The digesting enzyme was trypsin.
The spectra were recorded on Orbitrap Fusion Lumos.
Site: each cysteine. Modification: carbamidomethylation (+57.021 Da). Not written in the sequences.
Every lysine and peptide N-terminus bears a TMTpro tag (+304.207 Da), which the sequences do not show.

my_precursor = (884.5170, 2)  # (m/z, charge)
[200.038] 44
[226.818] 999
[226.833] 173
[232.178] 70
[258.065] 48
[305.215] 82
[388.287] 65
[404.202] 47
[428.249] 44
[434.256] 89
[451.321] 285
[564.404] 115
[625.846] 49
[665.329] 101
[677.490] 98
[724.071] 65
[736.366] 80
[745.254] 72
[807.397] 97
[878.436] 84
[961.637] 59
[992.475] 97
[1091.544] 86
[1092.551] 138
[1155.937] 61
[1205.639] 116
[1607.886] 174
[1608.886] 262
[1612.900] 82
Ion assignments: y1 +K = 451.321, y2 +L = 564.404, y3 +L = 677.490, y6 +ANV = 961.637, b1 +E = 434.256, b3 +AC = 665.329, b4 +A = 736.366, b5 +A = 807.397, b6 +A = 878.436, b7 +N = 992.475, b8 +V = 1091.544, whole tag = 305.215
Potential peptides:
  EACAAANVLLK [firm]
Modified residues: only the fixed ones
Intensity explained: 34%
Cleavages seen: 9 of 10
Measured neutral mass: 1767.019 Da